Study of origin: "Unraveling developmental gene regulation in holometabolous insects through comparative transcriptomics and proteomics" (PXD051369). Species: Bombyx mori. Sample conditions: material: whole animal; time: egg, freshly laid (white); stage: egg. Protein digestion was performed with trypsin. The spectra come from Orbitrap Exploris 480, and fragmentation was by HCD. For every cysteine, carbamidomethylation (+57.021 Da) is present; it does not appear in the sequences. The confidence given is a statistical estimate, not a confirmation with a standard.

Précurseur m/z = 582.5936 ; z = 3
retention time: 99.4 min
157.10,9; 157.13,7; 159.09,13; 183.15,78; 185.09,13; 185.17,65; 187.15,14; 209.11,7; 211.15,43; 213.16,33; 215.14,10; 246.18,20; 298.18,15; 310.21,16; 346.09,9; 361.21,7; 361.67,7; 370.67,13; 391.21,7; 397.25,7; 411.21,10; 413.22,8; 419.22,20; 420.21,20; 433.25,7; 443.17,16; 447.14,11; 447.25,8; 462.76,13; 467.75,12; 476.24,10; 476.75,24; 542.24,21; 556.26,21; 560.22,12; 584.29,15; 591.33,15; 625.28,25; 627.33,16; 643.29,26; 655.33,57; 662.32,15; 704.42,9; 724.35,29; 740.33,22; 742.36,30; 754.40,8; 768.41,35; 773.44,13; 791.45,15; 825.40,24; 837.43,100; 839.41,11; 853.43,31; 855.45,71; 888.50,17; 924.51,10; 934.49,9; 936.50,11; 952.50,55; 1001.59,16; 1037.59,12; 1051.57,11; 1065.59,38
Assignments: 246.18: y(2) +VK; 361.21: y(3) +D; 476.24: y(4) +D; 662.32: y(5) +W; 215.14: b(2) +IT; 560.22: b(5) +DDD; 187.15: a(2); 159.09: W immonium
Candidates, best first:
- ITDDDLTM[+15.9949]YWDDVK: 90%
Mods: oxidation on M8; Molecular formula: C76H112N16O29S; Error: +5.0 ppm; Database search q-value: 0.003; Measured neutral mass: 1744.759 Da